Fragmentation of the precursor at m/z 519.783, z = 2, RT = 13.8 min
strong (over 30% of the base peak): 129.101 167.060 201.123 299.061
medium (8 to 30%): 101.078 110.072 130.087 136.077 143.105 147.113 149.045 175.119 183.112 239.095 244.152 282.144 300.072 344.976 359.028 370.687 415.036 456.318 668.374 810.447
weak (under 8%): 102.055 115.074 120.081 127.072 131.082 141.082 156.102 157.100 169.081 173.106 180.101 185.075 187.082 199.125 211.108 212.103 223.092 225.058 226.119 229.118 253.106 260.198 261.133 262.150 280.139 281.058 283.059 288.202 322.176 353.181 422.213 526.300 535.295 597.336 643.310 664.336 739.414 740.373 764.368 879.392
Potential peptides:
- EVAAAAHLEK (0.98)
Mods: none
Molecular formula: C45H75N13O15
Calculated monoisotopic mass: 1037.5506 Da
Bond coverage: 6 of 9
Taxon: Homo sapiens
Precursor neutral mass: 1037.551 Da
Peak identities: 147.113 (y1 +K); 526.300 (y4 +HLE); 597.336 (y5 +A); 668.374 (y6 +A); 739.414 (y7 +A); 810.447 (y8 +A); 229.118 (b2 +EV); 129.101 (y1-H2O); 130.087 (y1-NH3); 211.108 (b2-H2O); 282.144 (b3-H2O); 353.181 (b4-H2O); 102.055 (a1); 201.123 (a2); 280.139 (int AAH); 110.072 (imm. H)

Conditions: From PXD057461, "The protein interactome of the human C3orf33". Species: Homo sapiens. Recorded for this sample: strain: U2OS; material: cells; genotype: stable expression of 3xFlag-tagged C3orf33; treatment: anti-Flag affinity purification; medium: DMEM high glucose with 10% FBS; extract: anti-Flag bead eluate (3xFlag peptide competition). Protease used: trypsin. Measurements were performed with Q Exactive as the instrument.